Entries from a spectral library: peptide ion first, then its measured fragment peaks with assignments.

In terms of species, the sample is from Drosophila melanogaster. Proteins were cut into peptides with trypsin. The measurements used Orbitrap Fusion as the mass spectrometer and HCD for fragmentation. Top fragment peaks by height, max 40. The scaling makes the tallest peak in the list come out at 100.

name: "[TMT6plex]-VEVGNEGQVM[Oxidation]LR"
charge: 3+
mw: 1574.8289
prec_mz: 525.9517
msms:
  458.281: 100  # b2
  614.371: 53  # b4
  655.389: 46  # y6-CH4SO
  557.349: 44  # b3
  728.414: 43  # b5
  230.170: 37  # intact tag
  470.308: 36  # y4-CH4SO
  329.238: 34  # b1
  534.307: 29  # y4
  435.238: 24  # y3
  371.240: 21  # y3-CH4SO
  175.119: 20  # y1
  598.367: 19  # y5-CH4SO
  288.203: 18  # y2
  719.387: 18  # y6
  301.243: 16  # a1
  700.419: 14  # a5
  539.339: 14  # b3-H2O
  430.286: 13  # a2
  529.354: 13  # a3
  376.275: 11
  256.093: 10
  581.340: 10
  784.431: 9  # y7-CH4SO
  156.077: 9
  662.365: 9  # y5
  284.087: 9
  186.087: 9  # GQ internal
  354.213: 8
  238.082: 8
  505.288: 8
  248.181: 8
  631.398: 8
  473.328: 8
  596.360: 7  # b4-H2O
  172.072: 7  # GN internal
  523.300: 6
  511.344: 6
  638.361: 6
  579.842: 6
Estimated probability: 0.99

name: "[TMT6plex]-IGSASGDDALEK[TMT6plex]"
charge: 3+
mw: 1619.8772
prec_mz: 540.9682
msms:
  932.459: 100  # b8
  576.355: 76
  589.321: 75
  505.318: 59  # y2
  376.275: 42  # y1
  688.390: 38
  230.170: 17  # intact tag
  817.432: 16  # b7
  361.210: 11
  474.294: 11
  201.123: 9
  487.307: 7  # b3
  227.066: 7
  804.466: 6  # y5
  689.439: 6  # y4
  245.077: 6
  229.118: 4
  558.345: 4  # b4
  860.475: 3
  333.215: 3
  660.395: 3
  173.092: 3
  789.438: 3
  244.157: 3  # y2-H2O^2
  344.145: 3
  914.449: 3  # b8-H2O
  201.087: 2
  591.319: 2
  588.319: 2
  446.299: 2
  1045.543: 2  # y8-H2O
  931.458: 2
  199.071: 2
  575.353: 1
  463.307: 1
  176.160: 1
  157.133: 1
  548.390: 1
  136.076: 1
  512.871: 1
Estimated probability: 0.90

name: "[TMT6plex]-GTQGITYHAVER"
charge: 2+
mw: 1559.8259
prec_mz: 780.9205
msms:
  950.515: 100  # b7
  1405.714: 96
  1403.707: 89
  175.119: 85  # y1
  787.451: 84  # b6
  544.290: 73  # b8^2
  230.170: 70  # intact tag
  573.319: 53  # b4
  686.404: 52  # b5
  579.809: 47  # b9^2
  1402.707: 44
  1045.543: 38  # y9
  658.409: 35  # a5
  530.293: 32
  875.438: 32  # y7
  769.441: 30  # b6-H2O
  516.298: 30  # b3
  922.520: 30  # a7
  287.192: 29  # b1
  388.239: 27  # b2
  136.076: 26  # imm. Y
  1331.670: 26
  772.410: 26  # precursor-NH3^2
  611.326: 25  # y5
  1087.573: 25  # b8
  474.267: 24  # y4
  932.504: 24  # b7-H2O
  774.390: 23  # y6
  360.244: 23  # a2
  209.103: 22  # HA internal
  758.907: 21
  771.915: 18  # precursor-H2O^2
  1173.601: 18  # y10
  594.299: 16  # y5-NH3
  1388.691: 16
  488.303: 16  # a3
  394.229: 15
  385.224: 15  # y3-H2O
  743.425: 15
  1274.649: 14  # y11
Estimated probability: 0.99

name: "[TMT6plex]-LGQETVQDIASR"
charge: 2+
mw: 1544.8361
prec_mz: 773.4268
msms:
  230.170: 100  # intact tag
  446.272: 97  # y4
  1100.577: 67  # b8
  1388.716: 50
  1203.595: 42  # y11
  1390.723: 38
  758.424: 36  # b5
  175.119: 34  # y1
  343.254: 27  # b1
  657.377: 27  # b4
  857.493: 26  # b6
  1387.717: 24
  315.259: 24  # a1
  889.473: 19  # y8
  528.334: 17  # b3
  376.275: 14
  1316.679: 14
  245.124: 13  # y2-NH3
  400.275: 13  # b2
  764.420: 13  # precursor-H2O^2
  244.093: 11  # QD internal
  333.188: 10  # y3
  985.554: 10  # b7
  1371.694: 10
  629.382: 9  # a4
  740.414: 9  # b5-H2O
  1018.516: 9  # y9
  158.092: 9  # y1-NH3
  500.339: 9  # a3
  414.254: 9
  316.161: 8  # y3-NH3
  1370.696: 8
  788.425: 7  # y7
  561.298: 7  # y5
  829.498: 7  # a6
  188.160: 7
  262.151: 7  # y2
  370.710: 7
  1373.701: 6
  689.357: 6  # y6
Estimated probability: 0.99

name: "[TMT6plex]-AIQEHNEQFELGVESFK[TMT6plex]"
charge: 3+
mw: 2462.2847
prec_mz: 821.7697
msms:
  671.393: 100  # b4
  526.272: 97  # b7^2
  590.302: 84  # b8^2
  461.751: 79  # b6^2
  895.510: 77  # y6
  610.377: 64  # y3
  739.420: 62  # y4
  230.170: 56  # intact tag
  404.729: 54  # b5^2
  376.276: 53  # y1
  542.350: 44  # b3
  808.452: 35  # b5
  523.345: 33  # y2
  534.786: 31
  390.732: 31
  728.859: 31  # b10^2 M+1
  1008.594: 30  # y7
  414.291: 27  # b2
  728.358: 25  # b10^2
  664.338: 23  # b9^2 M+1
  581.789: 22  # b8-NH3^2
  663.836: 22  # b9^2
  643.398: 21  # a4
  838.488: 20  # y5
  512.275: 20
  301.207: 19  # b1
  576.305: 17
  780.458: 14  # a5
  650.341: 13
  1137.637: 13  # y8
  922.495: 13  # b6
  649.839: 12
  721.409: 12  # y4-H2O
  447.754: 12
  720.346: 11  # b10-NH3^2 M+1
  1051.538: 11  # b7
  719.847: 10  # b10-NH3^2
  372.151: 10  # NEQ internal
  641.326: 10  # y14^3
  581.297: 9  # b8-H2O^2
Estimated probability: 0.99

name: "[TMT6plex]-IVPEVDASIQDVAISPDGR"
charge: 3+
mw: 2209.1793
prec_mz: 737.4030
msms:
  230.170: 100  # intact tag
  376.275: 71
  232.140: 56  # y2
  442.322: 48  # b2
  668.418: 42  # b4
  248.181: 37
  343.254: 26  # b1
  1022.572: 25  # b8-H2O
  715.372: 25  # y7
  175.119: 23  # y1
  120.081: 20
  882.514: 20  # b6
  1040.581: 18  # b8
  347.167: 17  # y3
  444.220: 17  # y4
  767.487: 17  # b5
  505.318: 15
  543.334: 15
  644.336: 15  # y6
  244.093: 15  # QD internal
  531.252: 14  # y5
  136.076: 14
  489.359: 13
  473.328: 13
  689.357: 12
  929.466: 12  # y9
  953.552: 12  # b7
  814.442: 11  # y8
  447.312: 11
  315.259: 10  # a1
  759.399: 9
  656.418: 9
  215.103: 9  # VD internal
  441.198: 9  # PEVD internal
  1058.531: 9  # y10 M+1
  1057.526: 9  # y10
  301.244: 9
  1055.502: 8
  463.307: 8
  273.212: 8
Estimated probability: 0.99